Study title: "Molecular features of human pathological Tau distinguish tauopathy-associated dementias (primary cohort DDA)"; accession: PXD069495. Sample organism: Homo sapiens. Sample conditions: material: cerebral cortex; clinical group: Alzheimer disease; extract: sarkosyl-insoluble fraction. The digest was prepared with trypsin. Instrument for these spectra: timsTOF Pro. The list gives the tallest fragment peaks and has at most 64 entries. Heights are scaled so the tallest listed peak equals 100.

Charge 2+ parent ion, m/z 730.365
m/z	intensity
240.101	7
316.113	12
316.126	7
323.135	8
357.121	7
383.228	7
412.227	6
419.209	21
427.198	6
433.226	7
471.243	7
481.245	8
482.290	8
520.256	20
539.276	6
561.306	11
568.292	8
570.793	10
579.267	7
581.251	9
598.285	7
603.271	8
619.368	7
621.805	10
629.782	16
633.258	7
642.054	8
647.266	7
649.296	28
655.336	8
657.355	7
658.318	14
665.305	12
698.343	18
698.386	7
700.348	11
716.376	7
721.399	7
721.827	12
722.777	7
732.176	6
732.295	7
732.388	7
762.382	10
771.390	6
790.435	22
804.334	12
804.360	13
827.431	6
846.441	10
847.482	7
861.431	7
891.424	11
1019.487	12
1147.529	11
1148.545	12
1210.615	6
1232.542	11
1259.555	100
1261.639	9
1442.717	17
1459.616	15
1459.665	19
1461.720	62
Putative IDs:
- AQIQQELETPM(+15.99)R 99%
Modified residues: oxidation on M11
Monoisotopic mass: 1458.7137 Da
Share of listed intensity explained: 20%
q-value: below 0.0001
Protein: Centrosomal protein of 83 kDa (CEP83, Q9Y592)
Position in protein: 120-131
Neutral mass: 1458.715 Da
Peak identities:
240.101	7	unassigned
316.113	12	unassigned
316.126	7	unassigned
323.135	8	unassigned
357.121	7	unassigned
383.228	7	unassigned
412.227	6	unassigned
419.209	21	y3
427.198	6	unassigned
433.226	7	unassigned
471.243	7	unassigned
481.245	8	unassigned
482.290	8	unassigned
520.256	20	y4
539.276	6	unassigned
561.306	11	unassigned
568.292	8	unassigned
570.793	10	unassigned
579.267	7	unassigned
581.251	9	unassigned
598.285	7	unassigned
603.271	8	unassigned
619.368	7	unassigned
621.805	10	y10-18^2
629.782	16	unassigned
633.258	7	unassigned
642.054	8	unassigned
647.266	7	unassigned
649.296	28	y5
655.336	8	unassigned
657.355	7	unassigned
658.318	14	unassigned
665.305	12	unassigned
698.343	18	b6
698.386	7	y6-64
700.348	11	unassigned
716.376	7	unassigned
721.399	7	unassigned
721.827	12	unassigned
722.777	7	unassigned
732.176	6	unassigned
732.295	7	unassigned
732.388	7	unassigned
762.382	10	y6
771.390	6	unassigned
790.435	22	unassigned
804.334	12	unassigned
804.360	13	unassigned
827.431	6	y7-64
846.441	10	unassigned
847.482	7	unassigned
861.431	7	unassigned
891.424	11	y7
1019.487	12	y8
1147.529	11	y9
1148.545	12	unassigned
1210.615	6	unassigned
1232.542	11	unassigned
1259.555	100	unassigned
1261.639	9	unassigned
1442.717	17	unassigned
1459.616	15	unassigned
1459.665	19	unassigned
1461.720	62	unassigned